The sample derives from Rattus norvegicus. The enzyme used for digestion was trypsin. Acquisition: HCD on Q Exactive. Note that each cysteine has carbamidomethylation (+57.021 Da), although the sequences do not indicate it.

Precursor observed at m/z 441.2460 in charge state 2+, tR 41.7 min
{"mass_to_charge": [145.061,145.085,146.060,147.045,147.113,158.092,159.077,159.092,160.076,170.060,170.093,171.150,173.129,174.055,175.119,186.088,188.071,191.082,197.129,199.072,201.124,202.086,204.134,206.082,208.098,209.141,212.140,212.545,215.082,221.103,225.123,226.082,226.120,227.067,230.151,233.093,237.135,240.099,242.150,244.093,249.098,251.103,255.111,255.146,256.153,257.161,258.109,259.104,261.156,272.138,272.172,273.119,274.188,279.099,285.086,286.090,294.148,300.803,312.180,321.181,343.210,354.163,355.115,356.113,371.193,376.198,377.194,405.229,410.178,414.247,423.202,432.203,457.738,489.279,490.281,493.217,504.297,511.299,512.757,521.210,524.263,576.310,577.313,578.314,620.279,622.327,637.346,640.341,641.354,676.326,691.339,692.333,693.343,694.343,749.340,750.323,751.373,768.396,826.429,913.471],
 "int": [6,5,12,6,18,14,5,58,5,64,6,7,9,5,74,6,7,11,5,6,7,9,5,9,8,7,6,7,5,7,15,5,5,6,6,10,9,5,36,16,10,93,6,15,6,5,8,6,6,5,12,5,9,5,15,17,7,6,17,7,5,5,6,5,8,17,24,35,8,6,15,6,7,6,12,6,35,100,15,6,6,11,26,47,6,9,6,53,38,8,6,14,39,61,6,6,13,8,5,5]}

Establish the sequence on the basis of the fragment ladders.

In neutral form, the 2+ precursor at m/z 441.2460 has a mass of 880.477 Da.

y-ion series, C-terminus onward, starting at 19.018 (water plus a proton):
y1 175.119: +156.101 = R
y2 272.172: +97.053 = P
y3 343.210: +71.038 = A
y4 414.247: +71.037 = A
y5 511.299: +97.052 = P
y6 640.341: +129.042 = E
y7 768.396: +128.055 = Q
MH+ - last y ion: 113.09 = L/I

With a proton (1.007) as the starting point, the b ladder from the N-terminus reads:
b2 242.150: +241.143 = perhaps L/I + Q (order unknown)
b3 371.193: +129.043 = E

LQEPAAPR, calculated mass 880.477 Da, is the peptide that was matched. These steps cannot tell L from I.

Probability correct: 0.99
Assigned peaks:
mz,ion
175.119,y1
272.172,y2
343.210,y3
414.247,y4
511.299,y5
256.153,y5^2+
640.341,y6
768.396,y7
242.150,b2
371.193,b3
158.092,y1-NH3
255.146,y2-NH3
622.327,y6-H2O
751.373,y7-NH3
225.123,b2-NH3
354.163,b3-NH3